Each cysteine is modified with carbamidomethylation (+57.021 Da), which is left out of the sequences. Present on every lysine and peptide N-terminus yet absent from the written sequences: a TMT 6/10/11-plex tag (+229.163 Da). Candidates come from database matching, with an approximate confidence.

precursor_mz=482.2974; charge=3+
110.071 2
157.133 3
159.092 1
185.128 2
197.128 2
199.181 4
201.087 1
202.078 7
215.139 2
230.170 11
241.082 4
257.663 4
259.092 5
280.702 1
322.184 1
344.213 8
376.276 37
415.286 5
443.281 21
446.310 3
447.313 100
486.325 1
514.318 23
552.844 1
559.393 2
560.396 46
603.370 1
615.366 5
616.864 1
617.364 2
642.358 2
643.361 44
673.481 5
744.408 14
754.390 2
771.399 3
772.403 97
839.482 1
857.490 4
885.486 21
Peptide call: NVAEEIIAK
Reliability: 99%
Mods: only the fixed ones
Matched intensity: 92%
Neutral mass: 1443.870 Da
Stretches of unproven order: none
Identified fragments: {"internal-IA-CO": 157.133, "internal-IA": 185.128, "internal-AE": 201.087, "tag ion": 230.170, "internal-EE-H2O": 241.082, "internal-EE": 259.092, "y3 2+": 280.702, "b1": 344.213, "y1": 376.276, "a2": 415.286, "b2": 443.281, "y2": 447.313, "a3": 486.325, "b3": 514.318, "y3": 560.396, "a4": 615.366, "b4": 643.361, "y4": 673.481, "a5": 744.408, "b5-H2O": 754.390, "b5": 772.403, "a6": 857.490, "b6": 885.486}

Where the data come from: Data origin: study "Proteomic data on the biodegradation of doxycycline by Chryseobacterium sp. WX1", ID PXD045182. Organism(s): Chryseobacterium sp. P567. Cleaved with trypsin. Which instrument and fragmentation? Orbitrap Exploris 480 and HCD.